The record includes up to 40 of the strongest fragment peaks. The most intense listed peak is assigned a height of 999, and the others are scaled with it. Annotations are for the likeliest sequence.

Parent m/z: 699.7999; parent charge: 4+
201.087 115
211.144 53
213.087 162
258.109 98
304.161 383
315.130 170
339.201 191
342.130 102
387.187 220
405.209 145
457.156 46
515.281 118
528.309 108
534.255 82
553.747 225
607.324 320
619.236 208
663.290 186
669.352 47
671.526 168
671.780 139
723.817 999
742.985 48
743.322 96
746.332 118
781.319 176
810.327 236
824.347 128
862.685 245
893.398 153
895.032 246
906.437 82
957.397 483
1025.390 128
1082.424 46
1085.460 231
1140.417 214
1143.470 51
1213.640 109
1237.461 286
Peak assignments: y2 = 304.161, y11^2 = 723.817, y12^2 = 781.319, y17^2 = 1085.460, y18^3 = 742.985, y20^3 = 824.347, y21^3 = 862.685, y22^3 = 895.032, y22^4 = 671.526, b2 = 211.144, b10^2 = 553.747, int(PDE) = 342.130, int(PDEN[+0.9840]) = 457.156, y22^4 13C = 671.780, y18^3 13C = 743.322
Possible identities:
#1 IPDEN[+0.9840]GHDRAEDPQDEQERMEER | 0.80
Precursor neutral mass: 2795.170 Da

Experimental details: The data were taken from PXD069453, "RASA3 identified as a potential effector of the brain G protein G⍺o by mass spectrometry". The sample comes from Mus musculus. Sample conditions: material: whole brain lysate immunoprecipitate; treatment: control IgG IP; extract: gel plug in-gel tryptic digest. The digest was prepared with trypsin. Instrument used: Q Exactive Plus.